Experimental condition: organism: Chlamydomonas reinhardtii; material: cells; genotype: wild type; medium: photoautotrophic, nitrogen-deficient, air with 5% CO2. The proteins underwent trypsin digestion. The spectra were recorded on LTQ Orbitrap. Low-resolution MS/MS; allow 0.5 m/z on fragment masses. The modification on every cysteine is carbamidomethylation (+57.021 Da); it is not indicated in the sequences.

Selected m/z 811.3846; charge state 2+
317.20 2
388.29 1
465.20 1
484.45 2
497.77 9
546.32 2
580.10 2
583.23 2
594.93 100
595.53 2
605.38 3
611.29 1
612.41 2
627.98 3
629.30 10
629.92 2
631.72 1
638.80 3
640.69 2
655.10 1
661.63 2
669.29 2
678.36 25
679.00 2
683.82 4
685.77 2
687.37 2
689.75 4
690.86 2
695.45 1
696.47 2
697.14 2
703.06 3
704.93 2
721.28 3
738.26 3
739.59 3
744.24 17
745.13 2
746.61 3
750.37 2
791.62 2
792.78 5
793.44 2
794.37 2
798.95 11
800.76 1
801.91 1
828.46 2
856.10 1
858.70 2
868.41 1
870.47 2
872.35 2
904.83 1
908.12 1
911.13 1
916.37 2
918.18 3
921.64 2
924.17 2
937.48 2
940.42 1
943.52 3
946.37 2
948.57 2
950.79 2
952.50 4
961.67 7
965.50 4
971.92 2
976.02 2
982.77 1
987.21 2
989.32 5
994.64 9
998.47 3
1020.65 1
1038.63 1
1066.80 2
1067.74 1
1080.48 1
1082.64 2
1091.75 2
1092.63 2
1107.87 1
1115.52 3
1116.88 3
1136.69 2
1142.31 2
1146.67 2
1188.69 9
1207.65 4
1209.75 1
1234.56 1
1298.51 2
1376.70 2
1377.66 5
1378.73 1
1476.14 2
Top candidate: S[+79.9663]VS[+79.9663]PPPPDLIAAAVK (prob. 99%)
Molecular formula: C67H114N16O26P2; Precursor mass error: -1.2 ppm; Matched intensity: 48%; Bonds covered: 7 of 14; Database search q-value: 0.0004
Peaks accounted for: 317.20 y3; 497.77 y10^2; 546.32 y11^2; 594.93 y12^2; 627.98 b5; 629.30 y13-98^2; 678.36 y13^2; 937.48 b8; 952.50 b9-98; 994.64 y10; 1188.69 y12; 1207.65 b12-98; 1376.70 b13; 1377.66 b14-98; 1378.73 b14-98 isotope